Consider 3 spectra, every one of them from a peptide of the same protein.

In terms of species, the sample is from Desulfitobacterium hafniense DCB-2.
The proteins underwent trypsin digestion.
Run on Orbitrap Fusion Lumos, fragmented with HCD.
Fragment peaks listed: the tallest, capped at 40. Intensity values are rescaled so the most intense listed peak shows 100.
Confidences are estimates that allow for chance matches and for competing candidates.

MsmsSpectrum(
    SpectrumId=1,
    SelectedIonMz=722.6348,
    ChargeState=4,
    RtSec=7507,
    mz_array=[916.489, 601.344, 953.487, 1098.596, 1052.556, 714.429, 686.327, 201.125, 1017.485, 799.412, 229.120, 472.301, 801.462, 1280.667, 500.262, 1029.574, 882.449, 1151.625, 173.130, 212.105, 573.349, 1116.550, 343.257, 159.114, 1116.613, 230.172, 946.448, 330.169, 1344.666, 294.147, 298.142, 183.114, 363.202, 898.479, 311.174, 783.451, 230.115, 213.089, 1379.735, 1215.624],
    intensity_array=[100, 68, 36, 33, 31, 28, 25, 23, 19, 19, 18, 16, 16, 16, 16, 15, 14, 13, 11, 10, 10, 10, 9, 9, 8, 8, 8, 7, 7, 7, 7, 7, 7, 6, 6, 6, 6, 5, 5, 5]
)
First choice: [TMT6plex]-IEEISDLSVQTVEVVAM[Oxidation]LGEHSTR
Probability correct: 99%
Peak labels: 173.13 -> internal IS-CO | 183.11 -> internal IS-H2O | 201.13 -> internal IS | 212.11 -> internal QT-H2O | 229.12 -> internal DL | 230.12 -> internal QT | 230.17 -> tag ion | 330.17 -> internal EIS | 343.26 -> b1 | 363.20 -> y3 | 472.30 -> b2 | 500.26 -> y4 | 573.35 -> a3 | 601.34 -> b3 | 686.33 -> y6 | 714.43 -> b4 | 783.45 -> b5-H2O | 799.41 -> y7 | 801.46 -> b5 | 882.45 -> y8-CH4SO | 898.48 -> b6-H2O | 916.49 -> b6 | 946.45 -> y8 | 953.49 -> y9-CH4SO | 1017.49 -> y9 | 1029.57 -> b7 | 1052.56 -> y10-CH4SO | 1098.60 -> b8-H2O | 1116.55 -> y10 | 1116.61 -> b8 | 1151.63 -> y11-CH4SO | 1215.62 -> y11 | 1280.67 -> y12-CH4SO | 1344.67 -> y12 | 1379.74 -> y13-CH4SO

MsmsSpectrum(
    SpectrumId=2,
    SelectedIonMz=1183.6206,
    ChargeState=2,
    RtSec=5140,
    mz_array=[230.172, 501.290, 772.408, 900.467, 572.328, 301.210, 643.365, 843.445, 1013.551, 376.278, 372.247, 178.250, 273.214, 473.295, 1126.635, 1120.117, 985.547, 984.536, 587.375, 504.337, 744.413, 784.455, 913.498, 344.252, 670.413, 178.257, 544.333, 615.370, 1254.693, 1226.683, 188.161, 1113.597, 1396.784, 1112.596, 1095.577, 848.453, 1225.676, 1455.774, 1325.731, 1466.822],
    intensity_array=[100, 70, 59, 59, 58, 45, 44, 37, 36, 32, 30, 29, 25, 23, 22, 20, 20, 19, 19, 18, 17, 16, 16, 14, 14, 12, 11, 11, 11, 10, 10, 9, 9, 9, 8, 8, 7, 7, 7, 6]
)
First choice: [TMT6plex]-AAEAAEAGLLQAENM[Oxidation]M[Oxidation]QK[TMT6plex]
Probability correct: 99%
Peak labels: 230.17 -> tag ion | 273.21 -> a1 | 301.21 -> b1 | 344.25 -> a2 | 372.25 -> b2 | 376.28 -> y1 | 473.30 -> a3 | 501.29 -> b3 | 504.34 -> y2 | 544.33 -> a4 | 572.33 -> b4 | 587.38 -> y3-CH4SO | 615.37 -> a5 | 643.37 -> b5 | 744.41 -> a6 | 772.41 -> b6 | 843.45 -> b7 | 848.45 -> y5-CH4SO | 900.47 -> b8 | 1013.55 -> b9 | 1126.64 -> b10 | 1254.69 -> b11 | 1325.73 -> b12

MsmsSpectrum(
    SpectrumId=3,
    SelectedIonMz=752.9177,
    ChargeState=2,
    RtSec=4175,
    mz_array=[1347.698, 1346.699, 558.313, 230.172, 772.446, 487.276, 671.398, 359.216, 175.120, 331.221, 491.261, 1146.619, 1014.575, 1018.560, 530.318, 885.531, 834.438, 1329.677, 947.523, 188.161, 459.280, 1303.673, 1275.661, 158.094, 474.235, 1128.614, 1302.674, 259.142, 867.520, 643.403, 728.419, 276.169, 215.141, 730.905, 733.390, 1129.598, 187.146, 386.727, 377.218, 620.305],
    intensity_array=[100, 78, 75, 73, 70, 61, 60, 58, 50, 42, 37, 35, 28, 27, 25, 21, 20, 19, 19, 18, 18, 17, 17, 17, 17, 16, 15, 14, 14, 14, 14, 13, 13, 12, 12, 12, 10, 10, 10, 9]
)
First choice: [TMT6plex]-EQALTLENTTR
Probability correct: 99%
Peak labels: 158.09 -> y1-NH3 | 175.12 -> y1 | 187.15 -> internal LT-CO | 215.14 -> internal LT | 230.17 -> tag ion | 259.14 -> y2-NH3 | 276.17 -> y2 | 331.22 -> a1 | 359.22 -> b1 | 377.22 -> y3 | 459.28 -> a2 | 474.24 -> y4-NH3 | 487.28 -> b2 | 491.26 -> y4 | 530.32 -> a3 | 558.31 -> b3 | 620.31 -> y5 | 643.40 -> a4 | 671.40 -> b4 | 733.39 -> y6 | 772.45 -> b5 | 834.44 -> y7 | 867.52 -> b6-H2O | 885.53 -> b6 | 947.52 -> y8 | 1014.58 -> b7 | 1018.56 -> y9 | 1128.61 -> b8 | 1129.60 -> y10-NH3 | 1146.62 -> y10

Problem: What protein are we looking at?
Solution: Methyl-accepting chemotaxis sensory transducer (Dhaf_0686, B8FVW4).

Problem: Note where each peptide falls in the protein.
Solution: EQALTLENTTR (163-173), AAEAAEAGLLQAENMMQK (199-216), IEEISDLSVQTVEVVAMLGEHSTR (217-240).

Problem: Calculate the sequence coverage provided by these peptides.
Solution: They cover 53 of 425 residues (12%).